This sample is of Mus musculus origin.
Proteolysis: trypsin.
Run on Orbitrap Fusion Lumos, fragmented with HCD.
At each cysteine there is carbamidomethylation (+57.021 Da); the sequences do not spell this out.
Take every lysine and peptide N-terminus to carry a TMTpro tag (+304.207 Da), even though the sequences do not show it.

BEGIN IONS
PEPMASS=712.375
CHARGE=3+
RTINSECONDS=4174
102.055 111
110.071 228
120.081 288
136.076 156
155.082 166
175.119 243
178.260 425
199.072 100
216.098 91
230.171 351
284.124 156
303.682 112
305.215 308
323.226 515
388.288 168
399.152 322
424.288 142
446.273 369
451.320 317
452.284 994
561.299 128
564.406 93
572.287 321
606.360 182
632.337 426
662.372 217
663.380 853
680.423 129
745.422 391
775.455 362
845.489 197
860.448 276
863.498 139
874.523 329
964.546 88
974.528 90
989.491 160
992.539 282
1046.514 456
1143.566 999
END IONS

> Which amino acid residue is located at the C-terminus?
Arginine (R).

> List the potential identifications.
FPGGLSEPGEDIADTAVR
ID confidence: 0.90

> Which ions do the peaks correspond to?
102.055 imm(E), 120.081 imm(F), 155.082 internal PG, 175.119 y1, 284.124 internal EPG, 305.215 tag ion, 399.152 internal PGED, 424.288 a1, 446.273 y4, 452.284 b1, 561.299 y5, 572.287 y11(2+), 606.360 b3, 632.337 y6, 663.380 b4, 745.422 y7, 845.489 b6-H2O, 860.448 y8, 863.498 b6, 964.546 a7, 974.528 b7-H2O, 989.491 y9, 992.539 b7, 1046.514 y10, 1143.566 y11

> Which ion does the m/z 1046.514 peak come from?
Identity of m/z 1046.514: y10 - the last 10 residues (GEDIADTAVR), charge 1+.